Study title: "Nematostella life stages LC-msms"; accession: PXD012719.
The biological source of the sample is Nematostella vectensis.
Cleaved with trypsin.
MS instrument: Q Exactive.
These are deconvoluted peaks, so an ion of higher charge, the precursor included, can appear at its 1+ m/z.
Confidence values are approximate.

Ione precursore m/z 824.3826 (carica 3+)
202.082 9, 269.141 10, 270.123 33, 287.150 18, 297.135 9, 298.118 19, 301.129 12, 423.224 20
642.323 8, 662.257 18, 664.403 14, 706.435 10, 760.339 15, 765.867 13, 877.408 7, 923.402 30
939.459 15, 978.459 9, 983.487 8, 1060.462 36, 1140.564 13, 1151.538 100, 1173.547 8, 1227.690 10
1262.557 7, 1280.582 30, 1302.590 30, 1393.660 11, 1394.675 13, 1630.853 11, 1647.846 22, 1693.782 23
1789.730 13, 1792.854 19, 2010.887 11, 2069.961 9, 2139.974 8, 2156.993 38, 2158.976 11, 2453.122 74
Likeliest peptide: QWSNYVYHIEPDC(cam)DLKFEK (confidence 0.99)
Monoisotopic mass: 2470.1263 Da
Error: -0.2 ppm
Share of listed intensity explained: 70%
Cleavages seen: 12 of 18
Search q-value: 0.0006
Precursor neutral mass: 2470.126 Da
Residues whose order the peaks leave open: Q1-W2, P11-D12, C13-D14, L15-K16, F17-K19
Peak identities: [(423.224, "y3"), (664.403, "y5"), (939.459, "y7"), (1151.538, "y9"), (1280.582, "y10"), (1393.660, "y11"), (765.867, "y12++"), (1693.782, "y13"), (1792.854, "y14"), (978.459, "y15++"), (2069.961, "y16"), (2156.993, "y17"), (2139.974, "y17-NH3"), (297.135, "b2-H2O"), (298.118, "b2-NH3"), (662.257, "b5-NH3"), (760.339, "b6-H2O"), (923.402, "b7-H2O"), (1060.462, "b8-H2O"), (1173.547, "b9-H2O"), (1302.590, "b10-H2O"), (1789.730, "b14-H2O"), (287.150, "a2"), (202.082, "SN internal"), (301.129, "YH internal"), (1394.675, "y11 M+1")]